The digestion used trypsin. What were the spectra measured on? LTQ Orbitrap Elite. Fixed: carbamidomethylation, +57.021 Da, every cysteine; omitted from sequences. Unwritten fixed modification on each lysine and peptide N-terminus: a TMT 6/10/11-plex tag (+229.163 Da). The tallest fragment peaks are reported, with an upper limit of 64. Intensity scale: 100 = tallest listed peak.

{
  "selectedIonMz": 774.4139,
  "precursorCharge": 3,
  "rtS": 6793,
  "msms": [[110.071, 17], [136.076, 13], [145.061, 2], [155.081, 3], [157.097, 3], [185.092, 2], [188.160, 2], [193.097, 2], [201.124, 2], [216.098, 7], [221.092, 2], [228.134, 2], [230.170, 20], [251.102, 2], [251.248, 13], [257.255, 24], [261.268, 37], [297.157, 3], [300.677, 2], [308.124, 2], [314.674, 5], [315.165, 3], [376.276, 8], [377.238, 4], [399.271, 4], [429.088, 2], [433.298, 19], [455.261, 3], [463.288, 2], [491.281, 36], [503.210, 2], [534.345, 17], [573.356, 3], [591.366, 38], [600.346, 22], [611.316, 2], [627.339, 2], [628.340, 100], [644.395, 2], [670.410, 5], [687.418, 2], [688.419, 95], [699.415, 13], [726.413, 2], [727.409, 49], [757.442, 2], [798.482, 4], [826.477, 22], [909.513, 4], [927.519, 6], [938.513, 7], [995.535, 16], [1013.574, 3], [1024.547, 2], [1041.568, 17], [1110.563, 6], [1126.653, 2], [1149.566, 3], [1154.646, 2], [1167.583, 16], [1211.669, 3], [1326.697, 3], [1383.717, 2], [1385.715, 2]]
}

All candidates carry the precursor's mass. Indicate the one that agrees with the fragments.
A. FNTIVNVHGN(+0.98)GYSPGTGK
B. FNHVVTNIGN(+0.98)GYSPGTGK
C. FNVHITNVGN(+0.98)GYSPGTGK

(B)

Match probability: 99%
What each peak is:
628.340: b3
688.419: y5
727.409: b4
591.366: y4
491.281: b2
826.477: b5
600.346: a3
230.170: cleaved tag
433.298: y2
1041.568: b7
534.345: y3
110.071: immonium H
1167.583: y10
995.535: y8
136.076: immonium Y
699.415: a4
376.276: y1
216.098: int. TN
938.513: y7
927.519: b6
1110.563: y9
670.410: y5-18
314.674: b3(2+)
377.238: b1
798.482: a5
909.513: b6-18
1326.697: b10
155.081: int. PG
157.097: int. SP-28
1149.566: y10-18
455.261: b6-18(2+)
315.165: int. VTN
1211.669: b9
297.157: int. VTN-18
573.356: y4-18
1013.574: a7
1024.547: b7-17
193.097: int. GY-28
611.316: b3-17
1154.646: b8
228.134: int. NI
1126.653: a8
308.124: int. GYS
463.288: a2
251.102: int. YS
221.092: int. GY
185.092: int. SP
1383.717: b11
757.442: y6-18
201.124: int. VT